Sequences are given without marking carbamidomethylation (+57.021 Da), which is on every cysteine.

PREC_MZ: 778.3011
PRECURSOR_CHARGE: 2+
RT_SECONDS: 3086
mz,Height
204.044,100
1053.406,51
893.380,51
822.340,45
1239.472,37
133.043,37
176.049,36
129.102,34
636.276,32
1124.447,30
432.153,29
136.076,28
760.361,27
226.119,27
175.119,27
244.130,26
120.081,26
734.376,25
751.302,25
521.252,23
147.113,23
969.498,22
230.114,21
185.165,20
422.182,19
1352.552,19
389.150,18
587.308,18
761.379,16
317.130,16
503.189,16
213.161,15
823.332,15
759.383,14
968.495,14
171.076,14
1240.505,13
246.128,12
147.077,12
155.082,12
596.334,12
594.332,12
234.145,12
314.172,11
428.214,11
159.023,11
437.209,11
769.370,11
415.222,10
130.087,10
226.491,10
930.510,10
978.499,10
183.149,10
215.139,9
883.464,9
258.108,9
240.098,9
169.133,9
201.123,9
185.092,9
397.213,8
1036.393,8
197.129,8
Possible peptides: {"(+43.01)-CLDACAADDVSCR": 0.90}
PTMs: carbamylation on the N-terminus | Chemical formula: C57H94N20O25S3 | Calculated monoisotopic mass: 1554.5861 Da | Bonds covered: 11 of 12 | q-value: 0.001 | Protein: Uncharacterized protein (SEUCBS140593_006972, A0ABP0C9B9) | Location: 47-59 | Order not fixed by the main ion series: S11-C12
Peak assignments: 133.043 Imm-C(cam) | 175.119 y1 | 176.049 a1 | 204.044 b1 | 258.108 AAD internal | 317.130 b2 | 422.182 y3 | 432.153 b3 | 503.189 b4 | 521.252 y4 | 636.276 y5 | 751.302 y6 | 822.340 y7 | 893.380 y8 | 1036.393 y9-NH3 | 1053.406 y9 | 1124.447 y10 | 1239.472 y11 | 1352.552 y12

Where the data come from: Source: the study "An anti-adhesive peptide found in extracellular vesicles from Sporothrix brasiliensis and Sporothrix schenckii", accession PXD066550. The sample was sourced from Sporothrix sp. Proteolysis: trypsin. The instrument in this experiment was Orbitrap Exploris 480; ions were fragmented by HCD.